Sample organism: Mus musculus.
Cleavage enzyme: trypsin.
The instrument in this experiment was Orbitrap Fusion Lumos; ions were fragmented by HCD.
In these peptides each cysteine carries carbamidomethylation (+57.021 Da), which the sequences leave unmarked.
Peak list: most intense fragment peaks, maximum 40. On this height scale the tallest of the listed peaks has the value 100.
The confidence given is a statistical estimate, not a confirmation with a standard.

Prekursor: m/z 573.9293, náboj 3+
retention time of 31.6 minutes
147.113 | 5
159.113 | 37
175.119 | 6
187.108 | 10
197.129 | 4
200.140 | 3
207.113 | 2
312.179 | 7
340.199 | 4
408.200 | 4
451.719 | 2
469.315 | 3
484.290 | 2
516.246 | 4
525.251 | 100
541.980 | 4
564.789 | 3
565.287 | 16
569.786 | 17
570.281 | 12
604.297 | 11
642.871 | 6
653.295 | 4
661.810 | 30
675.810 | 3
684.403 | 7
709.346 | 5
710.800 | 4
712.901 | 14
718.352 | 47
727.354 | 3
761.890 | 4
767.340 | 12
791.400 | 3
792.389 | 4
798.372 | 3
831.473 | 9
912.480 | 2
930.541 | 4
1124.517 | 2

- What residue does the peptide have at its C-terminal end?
  R, that is, arginine.

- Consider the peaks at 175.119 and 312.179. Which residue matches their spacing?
  The gap comes to 137.060. The residue that fits is histidine (H), residue mass 137.059.

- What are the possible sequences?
  1. SVLDS[+79.9663]PSRLDEEHR	0.99

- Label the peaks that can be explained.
  a2+ 159.113 | y1+ 175.119 | b2+ 187.108 | y2+ 312.179 | y9++ 569.786 | y10-H3PO4++ 604.297 | y11-H3PO4++ 661.810 | y11++ 710.800 | y12-H3PO4++ 718.352 | y12++ 767.340 | y6+ 798.372

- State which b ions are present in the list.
  b2.

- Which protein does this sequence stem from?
  Dystrobrevin (Dtnb, G3UXK0), residues 360 to 373.